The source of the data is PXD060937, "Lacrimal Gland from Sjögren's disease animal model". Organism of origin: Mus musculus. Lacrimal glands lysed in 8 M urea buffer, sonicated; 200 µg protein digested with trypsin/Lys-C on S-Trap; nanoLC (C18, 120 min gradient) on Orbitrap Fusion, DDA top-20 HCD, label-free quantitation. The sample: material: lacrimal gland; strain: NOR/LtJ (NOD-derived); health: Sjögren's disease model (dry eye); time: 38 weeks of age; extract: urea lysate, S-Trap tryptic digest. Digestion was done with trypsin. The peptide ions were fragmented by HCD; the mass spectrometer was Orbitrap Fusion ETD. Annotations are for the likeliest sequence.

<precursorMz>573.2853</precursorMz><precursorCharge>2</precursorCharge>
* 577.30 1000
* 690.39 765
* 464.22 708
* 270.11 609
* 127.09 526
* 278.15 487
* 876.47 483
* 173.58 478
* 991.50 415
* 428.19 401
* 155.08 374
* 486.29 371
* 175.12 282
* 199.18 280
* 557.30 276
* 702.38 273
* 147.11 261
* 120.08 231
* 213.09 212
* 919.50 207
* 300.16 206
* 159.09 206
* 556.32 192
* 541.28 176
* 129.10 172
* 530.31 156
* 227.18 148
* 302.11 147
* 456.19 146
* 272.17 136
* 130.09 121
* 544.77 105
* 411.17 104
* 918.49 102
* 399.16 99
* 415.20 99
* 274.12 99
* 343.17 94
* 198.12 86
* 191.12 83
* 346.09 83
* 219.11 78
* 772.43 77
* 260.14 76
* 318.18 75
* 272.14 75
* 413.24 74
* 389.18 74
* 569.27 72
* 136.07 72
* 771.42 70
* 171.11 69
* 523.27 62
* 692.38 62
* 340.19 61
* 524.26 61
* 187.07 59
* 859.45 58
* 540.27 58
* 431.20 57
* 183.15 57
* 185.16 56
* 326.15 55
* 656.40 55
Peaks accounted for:
577.30,y5
690.39,y6
464.22,y4
270.11,b3
127.09,a2
278.15,y2
876.47,y7
991.50,y8
428.19,a4
155.08,b2
147.11,y1
213.09,int. PD
300.16,int. LGE
159.09,Imm-W
541.28,a5
129.10,y1-H2O
302.11,int. DW
456.19,b4
130.09,y1-NH3
544.77,y9++
399.16,int. PDW
415.20,int. DWI
274.12,int. DW-CO
260.14,y2-H2O
413.24,int. ILGE
389.18,y3-H2O
569.27,b5
171.11,int. LG
187.07,int. GE
431.20,int. LGEM
Hits: {"GPDWILGEMK": "very high"}
Mods: none | Formula: C52H80N12O15S | Calculated mass: 1144.5587 Da | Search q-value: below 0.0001 | Organism: Mus musculus | Precursor neutral mass: 1144.556 Da | Order taken from the database: G7-E8
Further peaks fit a co-eluting peptide: ILFDGIPLEK, charge 2, m/z 572.83; its peaks: b2 227.18, y4 486.29, y6 656.40, y7 771.42, y8 918.49